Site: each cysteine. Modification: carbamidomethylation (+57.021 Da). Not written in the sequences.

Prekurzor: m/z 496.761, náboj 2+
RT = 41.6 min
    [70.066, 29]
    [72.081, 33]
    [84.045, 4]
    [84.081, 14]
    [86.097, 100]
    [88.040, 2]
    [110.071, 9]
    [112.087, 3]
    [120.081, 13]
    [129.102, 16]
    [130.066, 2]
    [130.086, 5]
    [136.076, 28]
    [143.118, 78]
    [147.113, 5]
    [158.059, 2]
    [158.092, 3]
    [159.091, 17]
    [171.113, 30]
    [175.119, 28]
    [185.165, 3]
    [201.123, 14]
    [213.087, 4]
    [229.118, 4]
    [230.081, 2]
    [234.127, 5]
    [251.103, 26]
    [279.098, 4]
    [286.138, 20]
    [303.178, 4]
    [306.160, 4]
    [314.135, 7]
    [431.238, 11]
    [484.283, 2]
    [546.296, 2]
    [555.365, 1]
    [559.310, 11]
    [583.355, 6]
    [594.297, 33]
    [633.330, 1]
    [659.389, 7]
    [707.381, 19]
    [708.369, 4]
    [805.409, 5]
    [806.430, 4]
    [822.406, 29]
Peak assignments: 175.119 [y1], 303.178 [y2], 431.238 [y3], 594.297 [y4], 707.381 [y5], 822.406 [y6], 171.113 [b2], 286.138 [b3], 158.092 [y1-17], 143.118 [a2], 201.123 [int(LD-28)], 229.118 [int(LD)], 84.045 [immonium Q-17], 86.097 [immonium L/I], 88.040 [immonium D], 112.087 [immonium R-17], 136.076 [immonium Y]
Proposed peptide: GLDLYQQR, 99%
Modifications: none | Elemental formula: C43H69N13O14 | Monoisotopic mass: 991.5087 Da | Share of listed intensity explained: 63% | Cleavages seen: 6 of 7 | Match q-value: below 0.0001 | Observed mass: 991.507 Da | Residues the ladder does not order: G1-L2

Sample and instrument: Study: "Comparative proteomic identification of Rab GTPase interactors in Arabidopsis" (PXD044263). The sample was taken from Arabidopsis thaliana. Conditions of this sample: strain: Col-0; material: roots; treatment: naphthyl acetic acid; dose: 5 µM; time: 3 days after treatment (17 days growth); medium: 0.3x Murashige and Skoog, 1% sucrose, liquid; extract: anti-GFP co-immunoprecipitation of crosslinked microsomes. Peptides were generated by digestion with trypsin. Note that the instrument was Q Exactive.